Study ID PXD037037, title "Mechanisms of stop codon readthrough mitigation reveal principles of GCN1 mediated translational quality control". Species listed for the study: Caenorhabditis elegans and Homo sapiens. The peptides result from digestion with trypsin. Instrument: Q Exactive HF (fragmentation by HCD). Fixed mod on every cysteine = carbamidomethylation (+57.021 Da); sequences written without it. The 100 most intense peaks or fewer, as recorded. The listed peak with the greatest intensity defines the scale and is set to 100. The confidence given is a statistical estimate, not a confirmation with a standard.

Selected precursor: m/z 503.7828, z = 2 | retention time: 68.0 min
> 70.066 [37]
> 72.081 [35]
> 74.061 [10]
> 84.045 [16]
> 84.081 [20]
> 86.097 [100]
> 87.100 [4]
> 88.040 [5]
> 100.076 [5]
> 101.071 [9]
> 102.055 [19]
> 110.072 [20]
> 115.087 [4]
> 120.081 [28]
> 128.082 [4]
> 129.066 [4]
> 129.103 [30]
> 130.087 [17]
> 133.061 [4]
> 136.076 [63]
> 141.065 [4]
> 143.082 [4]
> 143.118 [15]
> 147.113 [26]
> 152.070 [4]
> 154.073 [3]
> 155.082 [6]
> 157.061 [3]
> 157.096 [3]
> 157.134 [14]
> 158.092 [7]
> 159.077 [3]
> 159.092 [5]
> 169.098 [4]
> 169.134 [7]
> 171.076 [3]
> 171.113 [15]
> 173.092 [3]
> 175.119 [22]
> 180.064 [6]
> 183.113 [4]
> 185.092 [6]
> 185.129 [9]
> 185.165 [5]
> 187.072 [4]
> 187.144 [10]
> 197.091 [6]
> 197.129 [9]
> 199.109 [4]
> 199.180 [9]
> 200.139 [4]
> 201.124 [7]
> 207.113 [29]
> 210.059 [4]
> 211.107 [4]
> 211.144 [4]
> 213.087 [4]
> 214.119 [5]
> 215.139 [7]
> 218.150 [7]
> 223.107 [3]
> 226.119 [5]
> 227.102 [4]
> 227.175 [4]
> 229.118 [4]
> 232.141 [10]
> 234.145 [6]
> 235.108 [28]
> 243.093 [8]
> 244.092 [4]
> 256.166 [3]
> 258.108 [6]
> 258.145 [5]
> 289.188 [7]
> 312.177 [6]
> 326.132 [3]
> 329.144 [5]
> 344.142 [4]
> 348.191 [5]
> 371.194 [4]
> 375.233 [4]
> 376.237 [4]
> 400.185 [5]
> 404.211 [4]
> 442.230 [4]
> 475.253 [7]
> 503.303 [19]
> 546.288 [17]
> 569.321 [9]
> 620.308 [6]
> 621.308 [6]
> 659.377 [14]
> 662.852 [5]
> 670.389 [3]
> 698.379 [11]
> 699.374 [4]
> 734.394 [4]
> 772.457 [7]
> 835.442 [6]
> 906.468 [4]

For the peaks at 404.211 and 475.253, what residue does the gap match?
Measured gap 71.042 versus residue mass 71.037: a match to alanine (A).

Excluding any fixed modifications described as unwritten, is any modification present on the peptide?
No, there is none to report.

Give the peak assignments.
84.08 -> K-NH3 immonium, 86.10 -> L/I immonium, 87.10 -> L/I immonium 13C, 88.04 -> D immonium, 129.10 -> y1-H2O, 130.09 -> y1-NH3, 136.08 -> Y immonium, 147.11 -> y1, 200.14 -> y2-H2O, 201.12 -> y2-NH3, 207.11 -> a2, 218.15 -> y2, 235.11 -> b2, 256.17 -> internal LAA, 258.11 -> internal AAD, 289.19 -> y3, 329.14 -> internal AADA, 348.19 -> b3, 371.19 -> internal LAAD, 404.21 -> y4, 475.25 -> y5, 546.29 -> y6, 659.38 -> y7, 772.46 -> y8

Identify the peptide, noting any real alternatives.
YAILAADAAK
Confidence: 99%

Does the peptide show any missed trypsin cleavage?
None present.

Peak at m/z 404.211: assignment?
m/z 404.211 is identified as y4, representing the last 4 residues (DAAK), charge 1+.

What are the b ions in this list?
b2 and b3.